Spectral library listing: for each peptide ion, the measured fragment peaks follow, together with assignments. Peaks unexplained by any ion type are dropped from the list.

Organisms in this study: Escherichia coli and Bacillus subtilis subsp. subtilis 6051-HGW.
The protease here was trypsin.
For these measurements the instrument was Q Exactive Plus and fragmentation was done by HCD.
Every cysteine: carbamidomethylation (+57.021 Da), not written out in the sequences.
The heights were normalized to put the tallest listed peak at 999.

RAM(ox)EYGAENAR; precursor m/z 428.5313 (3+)
84.045	159 = imm E-H2O;
102.055	86 = imm E;
136.076	999 = imm Y;
175.119	80 = y1;
360.199	173 = y3;
375.181	86 = b3;
440.225	66 = b4-CH4SO;
489.241	84 = y4;
504.222	356 = b4;
617.295	95 = y6
Match confidence: 99%